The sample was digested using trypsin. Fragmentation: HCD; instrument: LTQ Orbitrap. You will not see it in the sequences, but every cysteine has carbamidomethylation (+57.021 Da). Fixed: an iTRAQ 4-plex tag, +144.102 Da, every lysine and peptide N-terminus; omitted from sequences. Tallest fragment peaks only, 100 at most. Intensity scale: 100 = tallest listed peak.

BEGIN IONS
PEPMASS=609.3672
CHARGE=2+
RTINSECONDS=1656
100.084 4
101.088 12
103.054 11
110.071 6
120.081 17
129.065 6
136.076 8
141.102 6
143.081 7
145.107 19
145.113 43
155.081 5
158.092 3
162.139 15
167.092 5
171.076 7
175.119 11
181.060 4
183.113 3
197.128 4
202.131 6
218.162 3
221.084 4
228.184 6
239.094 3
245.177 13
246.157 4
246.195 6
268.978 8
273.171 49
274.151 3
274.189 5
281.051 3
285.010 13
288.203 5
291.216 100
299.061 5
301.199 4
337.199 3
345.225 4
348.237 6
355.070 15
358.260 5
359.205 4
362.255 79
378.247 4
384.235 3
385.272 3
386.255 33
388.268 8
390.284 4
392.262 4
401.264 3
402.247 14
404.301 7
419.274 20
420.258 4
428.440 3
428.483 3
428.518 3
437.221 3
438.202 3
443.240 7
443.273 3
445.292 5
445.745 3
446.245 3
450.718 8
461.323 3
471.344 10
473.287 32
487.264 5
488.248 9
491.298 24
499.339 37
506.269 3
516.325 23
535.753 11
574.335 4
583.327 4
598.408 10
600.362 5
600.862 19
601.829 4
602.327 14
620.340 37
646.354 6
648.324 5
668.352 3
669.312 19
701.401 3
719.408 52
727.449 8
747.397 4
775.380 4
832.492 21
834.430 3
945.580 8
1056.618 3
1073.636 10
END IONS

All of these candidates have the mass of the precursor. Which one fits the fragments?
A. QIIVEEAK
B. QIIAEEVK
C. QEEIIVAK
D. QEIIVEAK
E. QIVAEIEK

A, sequence QIIVEEAK. Matched b and y ions by option: 12 for A, 9 for B, 6 for C, 7 for D and 7 for E.

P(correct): 99%
Ions assigned: y1 291.216 | y2 362.255 | y3 491.298 | y4 620.340 | y5 719.408 | y6 832.492 | y7 945.580 | b1 273.171 | b2 386.255 | b3 499.339 | b4 598.408 | b5 727.449 | y1-NH3 274.189 | y2-NH3 345.225 | y3-H2O 473.287 | y4-H2O 602.327 | y5-H2O 701.401 | a1 245.177 | a2 358.260 | a3 471.344 | prec-H2O++ 600.362 | prec-NH3++ 600.862